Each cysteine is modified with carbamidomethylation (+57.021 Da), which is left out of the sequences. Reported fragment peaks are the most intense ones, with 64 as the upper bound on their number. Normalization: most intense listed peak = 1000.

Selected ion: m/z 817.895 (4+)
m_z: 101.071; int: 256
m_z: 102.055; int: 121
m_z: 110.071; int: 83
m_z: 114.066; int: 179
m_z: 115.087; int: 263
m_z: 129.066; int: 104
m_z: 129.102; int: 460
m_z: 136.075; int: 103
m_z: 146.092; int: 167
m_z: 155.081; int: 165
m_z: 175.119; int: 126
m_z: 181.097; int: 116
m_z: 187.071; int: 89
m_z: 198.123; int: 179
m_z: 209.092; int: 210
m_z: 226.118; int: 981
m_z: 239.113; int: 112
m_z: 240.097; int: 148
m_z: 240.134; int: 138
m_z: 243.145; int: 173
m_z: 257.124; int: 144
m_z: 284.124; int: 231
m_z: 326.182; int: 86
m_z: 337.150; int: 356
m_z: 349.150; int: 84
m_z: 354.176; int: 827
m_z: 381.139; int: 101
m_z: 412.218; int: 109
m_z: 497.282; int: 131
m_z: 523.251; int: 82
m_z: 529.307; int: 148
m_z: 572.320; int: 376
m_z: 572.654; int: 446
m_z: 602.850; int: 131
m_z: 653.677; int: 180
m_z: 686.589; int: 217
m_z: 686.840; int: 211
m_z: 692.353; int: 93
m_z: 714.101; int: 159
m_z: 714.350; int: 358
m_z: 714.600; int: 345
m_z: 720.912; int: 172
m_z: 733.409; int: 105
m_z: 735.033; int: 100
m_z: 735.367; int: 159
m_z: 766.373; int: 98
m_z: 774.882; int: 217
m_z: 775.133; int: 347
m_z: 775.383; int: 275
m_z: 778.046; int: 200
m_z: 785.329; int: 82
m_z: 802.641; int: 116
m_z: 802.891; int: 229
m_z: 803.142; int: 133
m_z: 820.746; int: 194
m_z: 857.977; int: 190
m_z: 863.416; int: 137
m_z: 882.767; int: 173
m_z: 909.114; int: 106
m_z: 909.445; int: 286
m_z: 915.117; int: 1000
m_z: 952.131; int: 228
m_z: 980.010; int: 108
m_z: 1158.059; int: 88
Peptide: unknown
Neutral mass: 3267.551 Da

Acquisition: The sample was digested using trypsin.